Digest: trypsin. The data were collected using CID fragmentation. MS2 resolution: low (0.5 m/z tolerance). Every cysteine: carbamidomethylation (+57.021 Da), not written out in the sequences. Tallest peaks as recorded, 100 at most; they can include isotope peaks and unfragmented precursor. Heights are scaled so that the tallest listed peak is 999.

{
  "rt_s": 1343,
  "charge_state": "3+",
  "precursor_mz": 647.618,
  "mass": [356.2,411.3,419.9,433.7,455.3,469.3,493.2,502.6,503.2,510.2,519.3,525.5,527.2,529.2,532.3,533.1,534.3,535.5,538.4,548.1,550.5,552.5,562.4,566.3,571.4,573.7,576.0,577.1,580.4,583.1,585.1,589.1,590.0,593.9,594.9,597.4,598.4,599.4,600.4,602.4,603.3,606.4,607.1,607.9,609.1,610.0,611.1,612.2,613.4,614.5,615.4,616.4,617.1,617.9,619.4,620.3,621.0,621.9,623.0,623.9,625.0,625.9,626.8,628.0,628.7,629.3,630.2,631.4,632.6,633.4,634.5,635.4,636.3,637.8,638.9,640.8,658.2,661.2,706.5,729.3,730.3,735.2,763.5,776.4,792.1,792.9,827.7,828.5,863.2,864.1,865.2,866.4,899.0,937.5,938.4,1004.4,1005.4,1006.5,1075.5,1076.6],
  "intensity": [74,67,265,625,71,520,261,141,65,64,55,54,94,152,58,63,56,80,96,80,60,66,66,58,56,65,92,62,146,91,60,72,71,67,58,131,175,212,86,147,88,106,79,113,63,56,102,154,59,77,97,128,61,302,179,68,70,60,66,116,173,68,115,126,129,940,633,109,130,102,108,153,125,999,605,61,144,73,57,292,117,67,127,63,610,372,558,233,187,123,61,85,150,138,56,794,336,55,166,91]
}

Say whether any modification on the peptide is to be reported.
No modifications to list.

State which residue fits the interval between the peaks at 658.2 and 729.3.
Observed difference: 71.1. Matching residue: alanine (A). Residue mass: 71.0.

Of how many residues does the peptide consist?
17 residues.

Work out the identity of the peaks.
532.3 (y4) | 661.2 (y5) | 776.4 (y6) | 1004.4 (y8) | 1075.5 (y9) | 538.4 (y9 2+) | 529.2 (b5) | 658.2 (b6) | 729.3 (b7) | 866.4 (b8) | 433.7 (b8 2+) | 937.5 (b9) | 469.3 (b9 2+) | 640.8 (b12 2+) | 827.7 (b15 2+) | 730.3 (b7 iso1) | 938.4 (b9 iso1) | 1005.4 (y8 iso1) | 1076.6 (y9 iso1)

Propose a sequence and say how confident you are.
* REGADEAHAPMDEDELR - 99%

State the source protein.
Saposin B-type domain-containing protein (CHLRE_03g151700v5, A8J2L8), residues 175 to 191.

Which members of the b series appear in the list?
b5, b6, b7, b8, b9, b12 and b15.

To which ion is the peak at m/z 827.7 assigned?
m/z 827.7 represents b15 2+, namely the first 15 residues (REGADEAHAPMDEDE), charge 2+.

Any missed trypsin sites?
Total missed: 1 (after R1).